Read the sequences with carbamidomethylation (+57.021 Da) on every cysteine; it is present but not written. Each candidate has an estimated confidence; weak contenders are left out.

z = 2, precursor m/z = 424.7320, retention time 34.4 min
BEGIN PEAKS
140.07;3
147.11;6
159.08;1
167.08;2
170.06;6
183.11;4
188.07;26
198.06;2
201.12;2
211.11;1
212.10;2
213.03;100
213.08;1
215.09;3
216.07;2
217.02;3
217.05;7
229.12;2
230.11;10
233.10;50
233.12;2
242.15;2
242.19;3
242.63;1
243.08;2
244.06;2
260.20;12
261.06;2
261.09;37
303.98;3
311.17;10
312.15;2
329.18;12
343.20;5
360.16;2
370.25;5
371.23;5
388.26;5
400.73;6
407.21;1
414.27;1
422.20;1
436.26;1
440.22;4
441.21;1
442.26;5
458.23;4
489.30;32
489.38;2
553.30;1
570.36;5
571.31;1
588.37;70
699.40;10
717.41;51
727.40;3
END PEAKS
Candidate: MEVTQLK [0.99]
Chemical formula: C36H65N9O12S
Error: +2.5 ppm
Share of listed intensity explained: 64%
Backbone bonds with an ion: 6 of 6
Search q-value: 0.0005
Source protein: Guanine nucleotide-binding protein subunit gamma (gngt1, Q6PBN9)
Observed mass: 847.449 Da
Order not fixed by the main ion series: none
Ion assignments:
y5: 588.37
y6: 717.41
a2: 233.10
b2: 261.09
y4: 489.30
y2: 260.20
internal-VTQ: 329.18
internal-TQ: 230.11
internal-VTQ-H2O: 311.17
y6-H2O: 699.40
y1: 147.11
y3: 388.26
y5-H2O: 570.36
y3-H2O: 370.25
y3-NH3: 371.23
internal-TQL: 343.20
internal-VT-H2O: 183.11
internal-EVTQ: 458.23
y2-H2O: 242.19
internal-TQ-H2O: 212.10
internal-VT: 201.12
b3: 360.16
internal-EV: 229.12
b2-H2O: 243.08
internal-QL: 242.15
internal-EV-H2O: 211.11

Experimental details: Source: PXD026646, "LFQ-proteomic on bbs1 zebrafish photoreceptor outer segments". Organism(s): Danio rerio. Recorded for this sample: material: photoreceptor outer segments (retina); genotype: bbs1 knockout; time: adult, 5 months; extract: sucrose gradient enriched outer segments. Protein cleavage by trypsin. Which instrument and fragmentation? Q Exactive HF and HCD.